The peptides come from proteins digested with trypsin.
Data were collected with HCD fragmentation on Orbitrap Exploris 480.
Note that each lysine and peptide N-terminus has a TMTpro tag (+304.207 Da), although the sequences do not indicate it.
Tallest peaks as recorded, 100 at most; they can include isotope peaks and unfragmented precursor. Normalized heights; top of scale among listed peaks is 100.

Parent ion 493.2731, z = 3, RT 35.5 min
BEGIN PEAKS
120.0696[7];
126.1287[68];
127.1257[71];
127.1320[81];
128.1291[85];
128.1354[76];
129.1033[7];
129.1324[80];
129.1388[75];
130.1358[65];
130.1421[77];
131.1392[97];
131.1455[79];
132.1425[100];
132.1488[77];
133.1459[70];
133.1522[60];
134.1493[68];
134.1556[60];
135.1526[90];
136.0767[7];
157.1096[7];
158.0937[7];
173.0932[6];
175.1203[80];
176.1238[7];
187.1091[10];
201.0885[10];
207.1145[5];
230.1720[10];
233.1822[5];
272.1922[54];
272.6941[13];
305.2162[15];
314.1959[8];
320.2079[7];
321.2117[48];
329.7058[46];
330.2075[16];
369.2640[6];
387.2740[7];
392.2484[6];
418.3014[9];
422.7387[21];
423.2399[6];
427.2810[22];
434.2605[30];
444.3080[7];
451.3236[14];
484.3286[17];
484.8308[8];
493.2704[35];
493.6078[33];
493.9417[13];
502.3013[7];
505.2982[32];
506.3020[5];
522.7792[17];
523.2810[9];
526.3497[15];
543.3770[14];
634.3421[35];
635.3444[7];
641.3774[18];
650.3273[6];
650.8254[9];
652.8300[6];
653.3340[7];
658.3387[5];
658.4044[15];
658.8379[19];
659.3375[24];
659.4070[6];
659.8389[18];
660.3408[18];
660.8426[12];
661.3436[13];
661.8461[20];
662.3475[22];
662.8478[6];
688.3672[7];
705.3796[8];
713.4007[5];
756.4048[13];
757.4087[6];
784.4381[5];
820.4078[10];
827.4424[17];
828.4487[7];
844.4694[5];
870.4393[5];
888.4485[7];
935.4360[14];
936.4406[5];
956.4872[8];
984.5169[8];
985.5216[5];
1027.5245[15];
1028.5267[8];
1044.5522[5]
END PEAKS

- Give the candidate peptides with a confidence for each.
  {"EAEADDVLRR": "99%"}

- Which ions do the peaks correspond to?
  tag reporter = 126.1287; tag reporter = 127.1257; tag reporter = 127.1320; tag reporter = 128.1291; tag reporter = 128.1354; tag reporter = 129.1324; tag reporter = 129.1388; tag reporter = 130.1358; tag reporter = 130.1421; tag reporter = 131.1392; tag reporter = 131.1455; tag reporter = 132.1425; tag reporter = 132.1488; tag reporter = 133.1459; tag reporter = 133.1522; tag reporter = 134.1493; tag reporter = 134.1556; tag reporter = 135.1526; y1-18 = 157.1096; y1-17 = 158.0937; internal AE-28 = 173.0932; y1 = 175.1203; y1 isotope = 176.1238; internal AE = 201.0885; y4(2+) = 272.1922; y4(2+) isotope = 272.6941; intact tag = 305.2162; y2-17 = 314.1959; y5(2+) = 329.7058; y5(2+) isotope = 330.2075; internal VLR = 369.2640; y7(2+) = 422.7387; y7(2+) isotope = 423.2399; y3-17 = 427.2810; b1 = 434.2605; y3 = 444.3080; precursor(3+) = 493.2704; precursor(3+) isotope = 493.6078; precursor(3+) 2nd isotope = 493.9417; b2 = 505.2982; b2 isotope = 506.3020; y9(2+) = 522.7792; y9(2+) isotope = 523.2810; y4-17 = 526.3497; y4 = 543.3770; b3 = 634.3421; b3 isotope = 635.3444; y5-17 = 641.3774; y5 = 658.4044; y5 isotope = 659.4070; b4 = 705.3796; y6-17 = 756.4048; y6-17 isotope = 757.4087; b5 = 820.4078; y7-17 = 827.4424; y7-17 isotope = 828.4487; y7 = 844.4694; b6 = 935.4360; b6 isotope = 936.4406; y8-17 = 956.4872; y9-17 = 1027.5245; y9-17 isotope = 1028.5267; y9 = 1044.5522

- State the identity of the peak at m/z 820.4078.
  The ion at m/z 820.4078 is b5, corresponding to the first 5 residues (EAEAD), charge 1+.

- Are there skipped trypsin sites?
  1, after R9.

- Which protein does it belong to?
  Voltage-dependent N-type calcium channel subunit alpha-1B (Cacna1b, O55017), residues 1099 to 1108.